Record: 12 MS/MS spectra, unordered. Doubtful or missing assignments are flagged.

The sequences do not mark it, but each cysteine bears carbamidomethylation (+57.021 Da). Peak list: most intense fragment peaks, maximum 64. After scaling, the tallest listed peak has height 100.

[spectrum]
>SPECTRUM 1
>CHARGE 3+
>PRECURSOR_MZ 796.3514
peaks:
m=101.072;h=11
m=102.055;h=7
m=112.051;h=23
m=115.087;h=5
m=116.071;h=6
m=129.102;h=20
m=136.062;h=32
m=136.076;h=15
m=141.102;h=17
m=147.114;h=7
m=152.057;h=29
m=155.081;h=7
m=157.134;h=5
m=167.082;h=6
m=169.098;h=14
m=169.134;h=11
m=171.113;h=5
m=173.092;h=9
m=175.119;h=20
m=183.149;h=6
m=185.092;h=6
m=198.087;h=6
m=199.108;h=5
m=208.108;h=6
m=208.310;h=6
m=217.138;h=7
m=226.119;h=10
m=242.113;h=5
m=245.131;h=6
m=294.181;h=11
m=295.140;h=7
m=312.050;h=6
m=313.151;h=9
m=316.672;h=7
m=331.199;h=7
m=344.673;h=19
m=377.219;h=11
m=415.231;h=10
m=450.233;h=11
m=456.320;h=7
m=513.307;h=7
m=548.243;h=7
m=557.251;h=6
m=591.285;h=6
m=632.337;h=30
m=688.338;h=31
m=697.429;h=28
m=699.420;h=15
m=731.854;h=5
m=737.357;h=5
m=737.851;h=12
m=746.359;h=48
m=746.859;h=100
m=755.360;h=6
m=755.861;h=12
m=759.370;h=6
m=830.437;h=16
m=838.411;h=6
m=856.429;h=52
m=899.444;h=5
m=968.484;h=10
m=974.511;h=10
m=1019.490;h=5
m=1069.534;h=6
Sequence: QPLMETTDNTATSS[Phospho]PTPTSTAR [50%]
Marked peaks:
175.119  y1+
632.337  y6+
316.672  y6++
830.437  y8+
226.119  b2+
450.233  y9-H3PO4++
208.108  b2-H2O+
101.072  a1+
102.055  immonium E

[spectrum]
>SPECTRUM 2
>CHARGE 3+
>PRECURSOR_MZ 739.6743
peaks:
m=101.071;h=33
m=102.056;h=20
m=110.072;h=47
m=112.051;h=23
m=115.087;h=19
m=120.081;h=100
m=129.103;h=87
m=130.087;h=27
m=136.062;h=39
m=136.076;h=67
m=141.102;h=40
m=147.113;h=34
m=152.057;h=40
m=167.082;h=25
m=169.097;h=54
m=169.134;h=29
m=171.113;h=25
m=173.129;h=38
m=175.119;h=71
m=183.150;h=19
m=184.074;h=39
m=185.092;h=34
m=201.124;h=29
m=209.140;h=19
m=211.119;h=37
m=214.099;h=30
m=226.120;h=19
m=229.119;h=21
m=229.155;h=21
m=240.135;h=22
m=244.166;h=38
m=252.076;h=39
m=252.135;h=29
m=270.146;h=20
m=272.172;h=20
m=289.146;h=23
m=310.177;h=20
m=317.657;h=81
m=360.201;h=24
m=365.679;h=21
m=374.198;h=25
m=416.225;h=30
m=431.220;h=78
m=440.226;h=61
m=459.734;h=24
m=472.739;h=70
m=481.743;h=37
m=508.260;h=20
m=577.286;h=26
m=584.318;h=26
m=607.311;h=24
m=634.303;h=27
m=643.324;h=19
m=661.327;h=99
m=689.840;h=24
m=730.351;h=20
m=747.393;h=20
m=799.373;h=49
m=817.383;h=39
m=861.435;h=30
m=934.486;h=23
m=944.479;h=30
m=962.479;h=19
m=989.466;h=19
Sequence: ARPDHGLNTPATASS[Phospho]PTSNSR [95%]
Stretches of unproven order: A1-D4, P10-S15, P16-S20
Marked peaks:
175.119  y1+
661.327  y6+
440.226  b4+
577.286  b5+
289.146  b5++
634.303  b6+
317.657  b6++
747.393  b7+
374.198  b7++
861.435  b8+
431.220  b8++
962.479  b9+
481.743  b9++
643.324  y6-H2O+
817.383  y8-H3PO4+
989.466  y10-H3PO4+
211.119  b2-NH3+
944.479  b9-H2O+
472.739  b9-H2O++
607.311  b12-H2O++
934.486  a9+
141.102  internal-PA-CO
169.097  internal-PA
171.113  internal-GL
252.135  internal-TPA-H2O
270.146  internal-TPA
110.072  immonium H

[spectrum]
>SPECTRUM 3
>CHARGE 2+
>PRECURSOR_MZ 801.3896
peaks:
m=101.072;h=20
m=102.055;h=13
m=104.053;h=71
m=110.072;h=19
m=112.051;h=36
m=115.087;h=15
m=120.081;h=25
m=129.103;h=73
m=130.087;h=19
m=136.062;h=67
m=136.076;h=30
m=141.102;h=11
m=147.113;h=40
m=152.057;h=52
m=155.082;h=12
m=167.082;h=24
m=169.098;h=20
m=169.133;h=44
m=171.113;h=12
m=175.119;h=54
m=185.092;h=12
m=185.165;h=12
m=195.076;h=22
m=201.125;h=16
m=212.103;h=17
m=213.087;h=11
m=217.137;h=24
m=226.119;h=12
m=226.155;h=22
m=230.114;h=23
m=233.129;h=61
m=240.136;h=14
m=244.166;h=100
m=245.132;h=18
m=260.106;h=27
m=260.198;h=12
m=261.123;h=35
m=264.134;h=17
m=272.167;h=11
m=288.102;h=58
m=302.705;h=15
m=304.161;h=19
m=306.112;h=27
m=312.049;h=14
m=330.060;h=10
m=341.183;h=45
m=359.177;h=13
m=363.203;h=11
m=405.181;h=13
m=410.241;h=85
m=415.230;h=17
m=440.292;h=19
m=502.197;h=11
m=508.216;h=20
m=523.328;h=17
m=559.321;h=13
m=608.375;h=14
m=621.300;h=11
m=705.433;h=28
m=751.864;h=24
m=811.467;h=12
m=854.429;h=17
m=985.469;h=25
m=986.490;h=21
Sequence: SSMVIDS[Phospho]PPPAPVPK [99%]
Stretches of unproven order: S1-M3, I5-P8, P10-A11, P12-V13
Marked peaks:
147.113  y1+
244.166  y2+
440.292  y4+
608.375  y6+
705.433  y7+
306.112  b3+
405.181  b4+
129.103  y1-H2O+
130.087  y1-NH3+
226.155  y2-H2O+
288.102  b3-H2O+
363.203  internal-PPPA
559.321  internal-PPPAPV
104.053  immonium M

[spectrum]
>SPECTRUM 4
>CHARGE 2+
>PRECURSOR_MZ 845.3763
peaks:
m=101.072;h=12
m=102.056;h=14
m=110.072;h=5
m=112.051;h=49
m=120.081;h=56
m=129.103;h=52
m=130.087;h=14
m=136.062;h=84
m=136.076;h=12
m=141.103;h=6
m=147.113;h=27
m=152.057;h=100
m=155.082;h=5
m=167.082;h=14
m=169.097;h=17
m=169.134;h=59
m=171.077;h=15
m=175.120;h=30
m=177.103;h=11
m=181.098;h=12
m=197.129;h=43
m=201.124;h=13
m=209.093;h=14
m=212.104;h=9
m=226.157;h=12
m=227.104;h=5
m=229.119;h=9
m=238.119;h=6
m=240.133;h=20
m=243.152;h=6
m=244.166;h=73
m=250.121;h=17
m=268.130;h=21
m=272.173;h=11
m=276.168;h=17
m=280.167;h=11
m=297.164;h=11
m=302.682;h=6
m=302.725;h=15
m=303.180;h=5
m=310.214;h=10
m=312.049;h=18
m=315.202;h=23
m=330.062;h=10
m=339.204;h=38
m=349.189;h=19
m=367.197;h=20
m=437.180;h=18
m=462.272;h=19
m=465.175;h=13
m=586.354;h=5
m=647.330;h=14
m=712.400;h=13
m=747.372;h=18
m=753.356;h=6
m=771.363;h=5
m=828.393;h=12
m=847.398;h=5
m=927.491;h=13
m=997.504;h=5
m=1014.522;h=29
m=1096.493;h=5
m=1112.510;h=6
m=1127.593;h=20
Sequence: S[Phospho]TPVISSQGS[Phospho]GTIAPK [45%]; alternatively ST[Phospho]PVISSQGS[Phospho]GTIAPK [45%]
Too few site-determining ions to place the modification firmly.
Marked peaks, taking the likeliest candidate:
147.113  y1+
244.166  y2+
315.202  y3+
586.354  y6+
753.356  y7+
1112.510  y11+
465.175  b4+
129.103  y1-H2O+
130.087  y1-NH3+
226.157  y2-H2O+
712.400  y8-H3PO4+
927.491  y10-H3PO4+
1014.522  y11-H3PO4+
171.077  b2-H3PO4+
268.130  b3-H3PO4+
367.197  b4-H3PO4+
437.180  a4+
310.214  internal-PVI
101.072  immonium Q

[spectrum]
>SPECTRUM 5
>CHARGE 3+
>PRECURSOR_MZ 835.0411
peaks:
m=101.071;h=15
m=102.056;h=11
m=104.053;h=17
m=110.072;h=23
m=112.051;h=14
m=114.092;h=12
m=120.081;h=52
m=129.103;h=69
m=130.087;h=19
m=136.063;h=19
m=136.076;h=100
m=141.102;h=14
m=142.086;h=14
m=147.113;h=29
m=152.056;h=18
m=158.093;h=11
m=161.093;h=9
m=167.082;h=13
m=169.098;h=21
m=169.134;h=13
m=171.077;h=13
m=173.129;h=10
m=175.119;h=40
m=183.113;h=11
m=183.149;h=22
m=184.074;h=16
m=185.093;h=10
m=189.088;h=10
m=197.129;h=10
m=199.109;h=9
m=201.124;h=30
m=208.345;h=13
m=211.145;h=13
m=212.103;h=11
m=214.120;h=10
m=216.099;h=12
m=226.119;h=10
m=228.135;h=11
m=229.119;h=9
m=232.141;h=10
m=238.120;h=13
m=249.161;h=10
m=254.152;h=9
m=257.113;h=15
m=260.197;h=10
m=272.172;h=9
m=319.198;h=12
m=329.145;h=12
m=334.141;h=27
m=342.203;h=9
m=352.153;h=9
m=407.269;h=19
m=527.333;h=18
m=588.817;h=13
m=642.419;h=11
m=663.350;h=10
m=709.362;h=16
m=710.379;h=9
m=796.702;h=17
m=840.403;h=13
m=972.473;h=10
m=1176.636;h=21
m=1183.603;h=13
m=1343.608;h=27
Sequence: TSYLTS[Phospho]PAMKPSSTMMSLNYGR [75%]; alternatively TSYLT[Phospho]SPAMKPSSTMMSLNYGR [10%]
Too few site-determining ions to place the modification firmly.
Marked peaks, taking the likeliest candidate:
175.119  y1+
232.141  y2+
709.362  y6+
840.403  y7+
1343.608  y12+
189.088  b2+
352.153  b3+
158.093  y1-NH3+
171.077  b2-H2O+
334.141  b3-H2O+
161.093  a2+
104.053  immonium M
136.076  immonium Y

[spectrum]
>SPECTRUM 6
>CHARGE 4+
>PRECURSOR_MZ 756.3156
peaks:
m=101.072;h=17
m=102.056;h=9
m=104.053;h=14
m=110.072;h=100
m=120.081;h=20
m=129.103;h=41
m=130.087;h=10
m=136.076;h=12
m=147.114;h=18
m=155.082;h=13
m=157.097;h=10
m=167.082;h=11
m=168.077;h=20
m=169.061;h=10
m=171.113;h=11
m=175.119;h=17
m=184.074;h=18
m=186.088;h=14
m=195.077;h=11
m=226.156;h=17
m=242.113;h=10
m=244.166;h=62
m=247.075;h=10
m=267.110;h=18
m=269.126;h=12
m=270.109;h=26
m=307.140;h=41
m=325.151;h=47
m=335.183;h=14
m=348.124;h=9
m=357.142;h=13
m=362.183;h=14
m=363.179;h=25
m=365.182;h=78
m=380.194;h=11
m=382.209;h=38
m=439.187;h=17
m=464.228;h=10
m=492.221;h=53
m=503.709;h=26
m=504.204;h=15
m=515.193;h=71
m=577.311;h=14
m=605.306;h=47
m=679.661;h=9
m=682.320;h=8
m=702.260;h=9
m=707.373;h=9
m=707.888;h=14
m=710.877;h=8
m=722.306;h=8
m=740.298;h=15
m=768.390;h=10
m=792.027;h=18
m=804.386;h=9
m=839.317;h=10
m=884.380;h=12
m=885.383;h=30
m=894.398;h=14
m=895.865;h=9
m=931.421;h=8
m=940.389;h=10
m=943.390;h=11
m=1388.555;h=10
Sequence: QGTMDPGAHELPGSDTEDHYSDAISS[Phospho]PK [75%]; alternatively QGTMDPGAHELPGSDTEDHYSDAIS[Phospho]SPK [15%]
Too few site-determining ions to place the modification firmly.
Marked peaks, taking the likeliest candidate:
147.114  y1+
244.166  y2+
682.320  y6+
884.380  y8+
943.390  y17++
186.088  b2+
129.103  y1-H2O+
130.087  y1-NH3+
226.156  y2-H2O+
157.097  y3-H3PO4++
894.398  y17-H3PO4++
168.077  b2-H2O+
169.061  b2-NH3+
269.126  b3-H2O+
270.109  b3-NH3+
515.193  b5-H2O+
740.298  b8-H2O+
439.187  b9-H2O++
503.709  b10-H2O++
504.204  b10-NH3++
101.072  a1+
242.113  internal-PGS
348.124  internal-TMD
357.142  internal-PGSD
362.183  internal-HEL-H2O
363.179  internal-PGAH
380.194  internal-HEL
492.221  internal-PGAHE
605.306  internal-PGAHEL
102.056  immonium E
104.053  immonium M
110.072  immonium H
136.076  immonium Y

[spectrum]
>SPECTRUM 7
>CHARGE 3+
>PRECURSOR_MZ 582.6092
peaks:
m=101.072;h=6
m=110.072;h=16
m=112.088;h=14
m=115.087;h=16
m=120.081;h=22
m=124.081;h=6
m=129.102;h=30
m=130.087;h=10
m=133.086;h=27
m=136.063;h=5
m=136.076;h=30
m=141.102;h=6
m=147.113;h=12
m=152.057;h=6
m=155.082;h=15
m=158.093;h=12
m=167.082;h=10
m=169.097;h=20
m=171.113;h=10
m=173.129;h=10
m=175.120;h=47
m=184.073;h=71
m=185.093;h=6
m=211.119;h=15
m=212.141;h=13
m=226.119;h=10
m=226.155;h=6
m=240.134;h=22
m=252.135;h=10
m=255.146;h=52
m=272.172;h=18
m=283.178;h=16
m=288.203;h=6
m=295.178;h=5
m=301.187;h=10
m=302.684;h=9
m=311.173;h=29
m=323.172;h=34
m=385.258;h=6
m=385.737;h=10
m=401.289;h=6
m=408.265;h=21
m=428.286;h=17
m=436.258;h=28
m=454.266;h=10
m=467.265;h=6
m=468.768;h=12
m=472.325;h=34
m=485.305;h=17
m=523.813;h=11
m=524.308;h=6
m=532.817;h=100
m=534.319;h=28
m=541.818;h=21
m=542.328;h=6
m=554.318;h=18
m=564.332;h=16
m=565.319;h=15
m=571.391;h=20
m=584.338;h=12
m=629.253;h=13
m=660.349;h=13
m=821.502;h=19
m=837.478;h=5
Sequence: S[Phospho]GGTTDQPTSYVALLR [60%]; alternatively SGGT[Phospho]TDQPTSYVALLR [15%]; alternatively SGGTT[Phospho]DQPTSYVALLR [10%]; alternatively SGGTTDQPT[Phospho]SYVALLR [10%]
Too few site-determining ions to place the modification firmly.
Marked peaks, taking the likeliest candidate:
175.120  y1+
288.203  y2+
401.289  y3+
472.325  y4+
571.391  y5+
821.502  y7+
158.093  y1-NH3+
565.319  y10-H2O++
184.073  b3-H3PO4+
629.253  b7-H3PO4+
101.072  immonium Q
112.088  immonium R-NH3
136.076  immonium Y

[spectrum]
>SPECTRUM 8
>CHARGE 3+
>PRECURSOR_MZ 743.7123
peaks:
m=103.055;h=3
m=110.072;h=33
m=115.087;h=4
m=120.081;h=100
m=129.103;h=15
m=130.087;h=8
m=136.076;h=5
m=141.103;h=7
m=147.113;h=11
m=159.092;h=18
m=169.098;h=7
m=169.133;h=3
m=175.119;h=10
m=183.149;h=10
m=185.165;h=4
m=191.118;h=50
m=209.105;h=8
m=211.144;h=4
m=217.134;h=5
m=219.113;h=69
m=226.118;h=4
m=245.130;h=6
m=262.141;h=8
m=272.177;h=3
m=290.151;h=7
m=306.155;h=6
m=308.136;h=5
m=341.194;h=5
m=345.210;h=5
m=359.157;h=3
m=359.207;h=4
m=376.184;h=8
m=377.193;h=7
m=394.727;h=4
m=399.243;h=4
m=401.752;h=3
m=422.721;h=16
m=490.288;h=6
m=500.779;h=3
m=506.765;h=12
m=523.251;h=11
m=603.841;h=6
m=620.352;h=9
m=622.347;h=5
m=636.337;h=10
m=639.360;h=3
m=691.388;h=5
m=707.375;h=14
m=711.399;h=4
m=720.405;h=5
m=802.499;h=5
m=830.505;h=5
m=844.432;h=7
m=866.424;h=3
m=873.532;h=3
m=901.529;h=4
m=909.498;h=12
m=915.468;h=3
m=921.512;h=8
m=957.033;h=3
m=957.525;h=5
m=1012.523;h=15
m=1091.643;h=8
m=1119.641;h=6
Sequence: FAAPSRPLS[Phospho]PLPAHALFNDK [90%]; alternatively FAAPS[Phospho]RPLSPLPAHALFNDK [10%]
Too few site-determining ions to place the modification firmly.
Stretches of unproven order: F1-A2, P4-L11
Marked peaks, taking the likeliest candidate:
147.113  y1+
262.141  y2+
376.184  y3+
523.251  y4+
636.337  y5+
707.375  y6+
844.432  y7+
422.721  y7++
915.468  y8+
1012.523  y9+
506.765  y9++
219.113  b2+
290.151  b3+
129.103  y1-H2O+
130.087  y1-NH3+
359.157  y3-NH3+
921.512  y17-H3PO4++
957.033  y18-H3PO4++
909.498  b9-H3PO4+
1119.641  b11-H3PO4+
191.118  a2+
141.103  internal-AP-CO
169.098  internal-AP
183.149  internal-PL-CO
209.105  internal-AH
211.144  internal-PL
306.155  internal-PAH
341.194  internal-PSR
377.193  internal-PAHA
110.072  immonium H
120.081  immonium F

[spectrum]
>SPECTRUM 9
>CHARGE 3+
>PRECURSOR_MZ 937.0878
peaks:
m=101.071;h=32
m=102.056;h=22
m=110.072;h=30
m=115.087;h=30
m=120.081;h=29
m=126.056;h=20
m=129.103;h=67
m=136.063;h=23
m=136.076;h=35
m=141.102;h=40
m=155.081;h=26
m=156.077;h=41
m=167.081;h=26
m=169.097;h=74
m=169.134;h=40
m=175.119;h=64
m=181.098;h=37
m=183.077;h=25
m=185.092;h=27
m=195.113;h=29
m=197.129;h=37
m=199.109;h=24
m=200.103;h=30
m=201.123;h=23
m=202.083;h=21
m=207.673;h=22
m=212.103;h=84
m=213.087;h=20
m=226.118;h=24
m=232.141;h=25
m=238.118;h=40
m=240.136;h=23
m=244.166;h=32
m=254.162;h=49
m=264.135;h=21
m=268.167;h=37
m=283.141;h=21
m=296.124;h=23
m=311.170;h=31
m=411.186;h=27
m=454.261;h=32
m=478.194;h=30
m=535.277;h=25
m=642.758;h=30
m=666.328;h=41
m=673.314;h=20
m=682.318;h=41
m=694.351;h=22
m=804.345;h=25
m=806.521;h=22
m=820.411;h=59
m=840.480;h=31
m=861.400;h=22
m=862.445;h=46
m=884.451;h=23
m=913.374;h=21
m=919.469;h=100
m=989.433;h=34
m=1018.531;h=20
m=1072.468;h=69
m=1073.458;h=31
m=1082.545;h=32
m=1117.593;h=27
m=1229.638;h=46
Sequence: RPSGGSMMGQT[Phospho]PPESPNVGPVMGTTTR [85%]
Stretches of unproven order: R1-P2, S3-M7, G9-Q10, P12-S15, P16-N17, P20-V21, G23-T26
Marked peaks:
175.119  y1+
535.277  y5+
666.328  y6+
862.445  y8+
919.469  y9+
1018.531  y10+
1229.638  y12+
820.411  y16++
254.162  b2+
673.314  b7+
804.345  b8+
989.433  b10+
1072.468  b21++
202.083  internal-SGG
311.170  internal-PNV
411.186  internal-PPES
101.071  immonium Q
102.056  immonium E

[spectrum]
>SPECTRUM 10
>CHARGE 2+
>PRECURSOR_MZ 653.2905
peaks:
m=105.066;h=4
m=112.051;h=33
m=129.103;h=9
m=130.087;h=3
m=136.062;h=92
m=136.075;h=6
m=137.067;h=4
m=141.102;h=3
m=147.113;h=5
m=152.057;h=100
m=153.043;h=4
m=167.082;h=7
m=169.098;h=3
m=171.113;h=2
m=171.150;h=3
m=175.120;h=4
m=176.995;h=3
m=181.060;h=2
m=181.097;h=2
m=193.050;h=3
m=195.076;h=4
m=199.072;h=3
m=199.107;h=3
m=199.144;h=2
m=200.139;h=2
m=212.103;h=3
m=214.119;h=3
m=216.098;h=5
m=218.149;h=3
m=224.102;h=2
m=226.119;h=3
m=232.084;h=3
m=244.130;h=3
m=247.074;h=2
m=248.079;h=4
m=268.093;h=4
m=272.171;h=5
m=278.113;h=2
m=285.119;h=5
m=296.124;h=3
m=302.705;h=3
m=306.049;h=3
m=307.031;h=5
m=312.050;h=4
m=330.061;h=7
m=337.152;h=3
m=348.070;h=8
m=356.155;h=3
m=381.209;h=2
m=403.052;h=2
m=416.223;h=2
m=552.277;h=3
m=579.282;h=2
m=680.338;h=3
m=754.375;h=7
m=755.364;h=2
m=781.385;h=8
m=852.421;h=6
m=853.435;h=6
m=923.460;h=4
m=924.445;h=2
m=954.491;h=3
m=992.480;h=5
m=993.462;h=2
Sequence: SS[Phospho]PTVTTGNYAK [55%]; alternatively S[Phospho]SPTVTTGNYAK [35%]
Too few site-determining ions to place the modification firmly.
Marked peaks, taking the likeliest candidate:
147.113  y1+
218.149  y2+
381.209  y3+
552.277  y5+
754.375  y7+
853.435  y8+
954.491  y9+
129.103  y1-H2O+
130.087  y1-NH3+
200.139  y2-H2O+
136.075  immonium Y

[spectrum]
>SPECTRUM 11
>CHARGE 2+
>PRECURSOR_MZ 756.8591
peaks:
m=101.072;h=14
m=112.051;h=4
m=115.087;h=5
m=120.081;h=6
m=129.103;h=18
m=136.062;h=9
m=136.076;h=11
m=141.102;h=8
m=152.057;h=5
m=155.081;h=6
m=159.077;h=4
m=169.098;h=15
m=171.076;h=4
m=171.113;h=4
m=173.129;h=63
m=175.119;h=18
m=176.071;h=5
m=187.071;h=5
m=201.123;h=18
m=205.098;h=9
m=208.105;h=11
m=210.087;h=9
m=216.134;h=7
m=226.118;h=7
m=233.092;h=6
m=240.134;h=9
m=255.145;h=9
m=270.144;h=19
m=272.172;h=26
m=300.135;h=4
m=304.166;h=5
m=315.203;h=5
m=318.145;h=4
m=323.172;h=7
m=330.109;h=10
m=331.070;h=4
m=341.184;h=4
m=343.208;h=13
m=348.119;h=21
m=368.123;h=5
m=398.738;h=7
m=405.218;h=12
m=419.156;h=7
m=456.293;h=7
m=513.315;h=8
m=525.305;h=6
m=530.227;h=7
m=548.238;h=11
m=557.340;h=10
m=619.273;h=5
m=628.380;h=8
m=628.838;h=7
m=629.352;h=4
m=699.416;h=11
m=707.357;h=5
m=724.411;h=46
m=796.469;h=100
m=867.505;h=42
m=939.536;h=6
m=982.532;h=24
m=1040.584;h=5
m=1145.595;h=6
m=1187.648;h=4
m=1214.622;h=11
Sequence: ASS[Phospho]FTSKPNPQLR [85%]
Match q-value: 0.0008
Stretches of unproven order: A1-S2, S6-K7, P8-N9, P10-L12
Marked peaks:
175.119  y1+
513.315  y4+
724.411  y6+
939.536  y8+
1040.584  y9+
1187.648  y10+
159.077  b2+
628.838  y11-H3PO4++
101.072  immonium Q
120.081  immonium F

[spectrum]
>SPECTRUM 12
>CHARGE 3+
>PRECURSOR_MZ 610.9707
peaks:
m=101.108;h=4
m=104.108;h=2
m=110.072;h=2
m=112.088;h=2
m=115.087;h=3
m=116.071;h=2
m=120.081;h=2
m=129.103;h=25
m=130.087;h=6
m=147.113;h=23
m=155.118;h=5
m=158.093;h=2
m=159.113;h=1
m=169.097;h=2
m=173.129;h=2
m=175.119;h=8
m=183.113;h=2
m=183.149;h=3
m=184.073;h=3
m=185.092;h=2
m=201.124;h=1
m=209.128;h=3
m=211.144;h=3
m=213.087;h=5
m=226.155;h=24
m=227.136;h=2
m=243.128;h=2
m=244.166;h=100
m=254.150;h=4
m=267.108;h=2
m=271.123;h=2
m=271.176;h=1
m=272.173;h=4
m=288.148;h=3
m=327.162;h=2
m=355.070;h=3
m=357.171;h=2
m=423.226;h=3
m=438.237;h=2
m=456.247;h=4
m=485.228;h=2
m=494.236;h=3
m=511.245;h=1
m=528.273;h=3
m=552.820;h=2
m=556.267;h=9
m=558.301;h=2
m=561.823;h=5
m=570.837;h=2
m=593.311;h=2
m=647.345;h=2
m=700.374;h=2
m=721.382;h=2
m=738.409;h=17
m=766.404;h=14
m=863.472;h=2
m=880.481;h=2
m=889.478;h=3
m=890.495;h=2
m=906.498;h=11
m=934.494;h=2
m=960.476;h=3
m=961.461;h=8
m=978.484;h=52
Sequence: S[Phospho]IASVSTATSPRPYVSK [50%]; alternatively SIAS[Phospho]VSTATSPRPYVSK [25%]; alternatively SIASVSTATS[Phospho]PRPYVSK [5%]
Too few site-determining ions to place the modification firmly.
Marked peaks, taking the likeliest candidate:
147.113  y1+
647.345  y12++
129.103  y1-H2O+
130.087  y1-NH3+
183.113  b2-H3PO4+
254.150  b3-H3PO4+
101.108  immonium K
112.088  immonium R-NH3

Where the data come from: Sample species: Neurospora crassa. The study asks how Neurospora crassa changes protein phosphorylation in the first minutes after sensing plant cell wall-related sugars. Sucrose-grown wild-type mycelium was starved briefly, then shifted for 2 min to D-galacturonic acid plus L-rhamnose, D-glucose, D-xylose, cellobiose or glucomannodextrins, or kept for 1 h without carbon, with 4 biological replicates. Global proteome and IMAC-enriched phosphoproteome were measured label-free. Peptides were produced with trypsin as the protease. MS instrument: Q Exactive.